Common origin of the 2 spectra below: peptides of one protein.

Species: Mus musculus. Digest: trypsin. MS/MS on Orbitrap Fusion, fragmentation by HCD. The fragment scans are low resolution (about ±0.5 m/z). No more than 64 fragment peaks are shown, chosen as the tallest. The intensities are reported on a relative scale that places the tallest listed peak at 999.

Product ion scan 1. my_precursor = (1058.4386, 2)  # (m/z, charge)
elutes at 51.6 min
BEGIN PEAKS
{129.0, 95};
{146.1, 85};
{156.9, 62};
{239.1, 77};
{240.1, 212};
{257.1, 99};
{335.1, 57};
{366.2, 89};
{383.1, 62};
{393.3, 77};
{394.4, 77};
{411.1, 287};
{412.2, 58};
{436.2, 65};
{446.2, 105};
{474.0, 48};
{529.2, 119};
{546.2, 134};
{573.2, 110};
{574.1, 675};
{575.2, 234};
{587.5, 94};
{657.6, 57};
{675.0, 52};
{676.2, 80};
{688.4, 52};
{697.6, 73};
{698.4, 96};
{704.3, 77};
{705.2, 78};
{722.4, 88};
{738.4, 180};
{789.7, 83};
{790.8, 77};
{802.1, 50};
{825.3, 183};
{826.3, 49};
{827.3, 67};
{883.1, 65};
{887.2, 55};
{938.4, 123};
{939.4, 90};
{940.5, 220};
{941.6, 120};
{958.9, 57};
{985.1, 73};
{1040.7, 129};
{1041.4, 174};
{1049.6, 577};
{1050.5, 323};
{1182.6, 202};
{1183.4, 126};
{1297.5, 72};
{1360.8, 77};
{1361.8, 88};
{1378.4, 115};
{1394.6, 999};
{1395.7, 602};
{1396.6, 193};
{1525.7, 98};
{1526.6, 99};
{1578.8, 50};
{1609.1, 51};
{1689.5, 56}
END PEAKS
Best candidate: QQGNYMPDEDLSGMNSSSR (confidence 0.99)
Fragment matches:
BEGIN PEAKS
{129.0, 95} "?";
{146.1, 85} "?";
{156.9, 62} "?";
{239.1, 77} "b(2)-H2O";
{240.1, 212} "b(2)-NH3";
{257.1, 99} "b(2)";
{335.1, 57} "?";
{366.2, 89} "?";
{383.1, 62} "?";
{393.3, 77} "?";
{394.4, 77} "?";
{411.1, 287} "b(4)-NH3";
{412.2, 58} "b(4)-NH3 isotope";
{436.2, 65} "y(4)";
{446.2, 105} "?";
{474.0, 48} "?";
{529.2, 119} "?";
{546.2, 134} "?";
{573.2, 110} "b(5)-H2O";
{574.1, 675} "b(5)-NH3";
{575.2, 234} "b(5)-NH3 isotope";
{587.5, 94} "?";
{657.6, 57} "?";
{675.0, 52} "?";
{676.2, 80} "?";
{688.4, 52} "?";
{697.6, 73} "?";
{698.4, 96} "?";
{704.3, 77} "b(6)-H2O";
{705.2, 78} "b(6)-NH3";
{722.4, 88} "b(6)";
{738.4, 180} "y(7)";
{789.7, 83} "?";
{790.8, 77} "?";
{802.1, 50} "?";
{825.3, 183} "y(8)";
{826.3, 49} "y(8) isotope";
{827.3, 67} "?";
{883.1, 65} "?";
{887.2, 55} "?";
{938.4, 123} "y(9)";
{939.4, 90} "y(9) isotope";
{940.5, 220} "?";
{941.6, 120} "?";
{958.9, 57} "?";
{985.1, 73} "?";
{1040.7, 129} "?";
{1041.4, 174} "?";
{1049.6, 577} "p-H2O++";
{1050.5, 323} "?";
{1182.6, 202} "y(11)";
{1183.4, 126} "y(11) isotope";
{1297.5, 72} "y(12)";
{1360.8, 77} "?";
{1361.8, 88} "?";
{1378.4, 115} "b(12)";
{1394.6, 999} "y(13)";
{1395.7, 602} "y(13) isotope";
{1396.6, 193} "?";
{1525.7, 98} "y(14)";
{1526.6, 99} "y(14) isotope";
{1578.8, 50} "?";
{1609.1, 51} "?";
{1689.5, 56} "?"
END PEAKS

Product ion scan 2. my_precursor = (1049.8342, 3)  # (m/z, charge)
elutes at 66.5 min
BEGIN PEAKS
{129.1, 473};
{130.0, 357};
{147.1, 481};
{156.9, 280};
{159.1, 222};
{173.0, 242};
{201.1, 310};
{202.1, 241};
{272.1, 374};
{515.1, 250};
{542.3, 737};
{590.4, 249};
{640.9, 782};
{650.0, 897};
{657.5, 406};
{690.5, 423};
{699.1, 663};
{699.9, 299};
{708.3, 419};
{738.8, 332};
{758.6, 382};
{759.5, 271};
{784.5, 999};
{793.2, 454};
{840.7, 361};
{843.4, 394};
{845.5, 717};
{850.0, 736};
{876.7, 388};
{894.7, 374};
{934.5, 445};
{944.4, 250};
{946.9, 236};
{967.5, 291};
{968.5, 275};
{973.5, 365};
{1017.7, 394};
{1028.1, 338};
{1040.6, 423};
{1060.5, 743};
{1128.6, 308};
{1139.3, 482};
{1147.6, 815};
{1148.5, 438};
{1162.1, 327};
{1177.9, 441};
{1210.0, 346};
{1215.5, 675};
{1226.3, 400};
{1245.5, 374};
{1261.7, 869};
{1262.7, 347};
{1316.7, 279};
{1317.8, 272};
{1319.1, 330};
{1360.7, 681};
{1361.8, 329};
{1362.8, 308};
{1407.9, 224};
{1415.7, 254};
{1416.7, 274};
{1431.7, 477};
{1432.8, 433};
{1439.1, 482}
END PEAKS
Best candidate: DGENVGRDPSTSTVTSLAVNSSQGMDGGPAIK (confidence 0.99)
Fragment matches:
BEGIN PEAKS
{129.1, 473} "y(1)-H2O";
{130.0, 357} "?";
{147.1, 481} "y(1)";
{156.9, 280} "?";
{159.1, 222} "?";
{173.0, 242} "b(2)";
{201.1, 310} "?";
{202.1, 241} "?";
{272.1, 374} "?";
{515.1, 250} "b(5)";
{542.3, 737} "y(6)";
{590.4, 249} "?";
{640.9, 782} "?";
{650.0, 897} "?";
{657.5, 406} "y(7)";
{690.5, 423} "?";
{699.1, 663} "?";
{699.9, 299} "?";
{708.3, 419} "b(14)++";
{738.8, 332} "?";
{758.6, 382} "?";
{759.5, 271} "?";
{784.5, 999} "?";
{793.2, 454} "?";
{840.7, 361} "?";
{843.4, 394} "b(8)";
{845.5, 717} "y(9)";
{850.0, 736} "?";
{876.7, 388} "?";
{894.7, 374} "b(18)++";
{934.5, 445} "?";
{944.4, 250} "b(19)++";
{946.9, 236} "?";
{967.5, 291} "?";
{968.5, 275} "?";
{973.5, 365} "y(10)";
{1017.7, 394} "?";
{1028.1, 338} "?";
{1040.6, 423} "?";
{1060.5, 743} "y(11)";
{1128.6, 308} "b(11)";
{1139.3, 482} "?";
{1147.6, 815} "y(12)";
{1148.5, 438} "y(12) isotope";
{1162.1, 327} "?";
{1177.9, 441} "?";
{1210.0, 346} "?";
{1215.5, 675} "b(12)";
{1226.3, 400} "?";
{1245.5, 374} "?";
{1261.7, 869} "y(13)";
{1262.7, 347} "y(13) isotope";
{1316.7, 279} "b(13)";
{1317.8, 272} "b(13) isotope";
{1319.1, 330} "?";
{1360.7, 681} "y(14)";
{1361.8, 329} "y(14) isotope";
{1362.8, 308} "?";
{1407.9, 224} "?";
{1415.7, 254} "b(14)";
{1416.7, 274} "b(14) isotope";
{1431.7, 477} "y(15)";
{1432.8, 433} "y(15) isotope";
{1439.1, 482} "?"
END PEAKS

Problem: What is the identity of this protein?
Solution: Zinc finger FYVE domain-containing protein (Zfyve9, A2A8R0).

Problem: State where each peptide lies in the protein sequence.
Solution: DGENVGRDPSTSTVTSLAVNSSQGMDGGPAIK (247-278), QQGNYMPDEDLSGMNSSSR (279-297).

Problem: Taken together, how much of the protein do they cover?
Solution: 51 of 1397 residues; coverage 4%.